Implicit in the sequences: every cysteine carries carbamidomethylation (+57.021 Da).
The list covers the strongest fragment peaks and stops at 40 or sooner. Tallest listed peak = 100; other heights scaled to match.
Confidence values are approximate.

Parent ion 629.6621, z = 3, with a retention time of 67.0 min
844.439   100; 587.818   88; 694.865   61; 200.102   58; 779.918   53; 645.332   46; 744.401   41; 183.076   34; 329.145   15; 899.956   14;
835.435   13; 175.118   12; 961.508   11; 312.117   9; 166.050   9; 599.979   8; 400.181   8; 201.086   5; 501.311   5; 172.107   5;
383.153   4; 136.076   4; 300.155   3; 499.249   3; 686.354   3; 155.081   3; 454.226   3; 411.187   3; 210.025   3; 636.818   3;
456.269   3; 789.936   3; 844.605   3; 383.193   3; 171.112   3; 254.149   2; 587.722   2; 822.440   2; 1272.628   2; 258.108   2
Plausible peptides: {"AQEAVVN[Deamidated]GRPFSENLVR": 0.99}
Modified residues: deamidation on N7; Monoisotopic mass: 1885.9646 Da; Cleavages seen: 9 of 16; From protein: F-ATPase gamma subunit (Mp_5g19870, A0AAF6BK76); Position in protein: 95-111; Species: Marchantia polymorpha; Observed mass: 1885.964 Da
Fragment ions:
844.439   100 y15++; 587.818   88 y10++; 694.865   61 y12++; 200.102   58 b2; 779.918   53 y14++; 645.332   46 y11++; 744.401   41 y13++; 183.076   34 b2-NH3; 329.145   15 b3; 899.956   14 y16-NH3++;
835.435   13 y15-H2O++; 175.118   12 y1; 961.508   11 y8; 312.117   9 b3-NH3; 166.050   9 n/a; 599.979   8 n/a; 400.181   8 b4; 201.086   5 internal EA; 501.311   5 y4; 172.107   5 a2;
383.153   4 b4-NH3; 136.076   4 n/a; 300.155   3 internal EAV; 499.249   3 b5; 686.354   3 y12-NH3++; 155.081   3 n/a; 454.226   3 n/a; 411.187   3 n/a; 210.025   3 n/a; 636.818   3 y11-NH3++;
456.269   3 n/a; 789.936   3 n/a; 844.605   3 n/a; 383.193   3 n/a; 171.112   3 internal AV; 254.149   2 n/a; 587.722   2 n/a; 822.440   2 n/a; 1272.628   2 y11-NH3; 258.108   2 internal QE

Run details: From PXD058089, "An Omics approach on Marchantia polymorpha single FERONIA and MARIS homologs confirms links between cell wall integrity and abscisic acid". The sample comes from Marchantia polymorpha. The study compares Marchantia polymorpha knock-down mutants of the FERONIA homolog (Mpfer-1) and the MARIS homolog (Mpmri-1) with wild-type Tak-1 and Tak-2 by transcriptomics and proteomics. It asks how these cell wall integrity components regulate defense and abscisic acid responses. Conditions of this sample: run type: fraction series; material: thallus with rhizoids; pooled conditions: Tak-1, Tak-2, Mpfer-1, Mpmri-1; extract: strong cation exchange fractionation; fraction: SCX fraction 7. Cleaved with trypsin. For these measurements the instrument was Q Exactive Plus and fragmentation was done by HCD.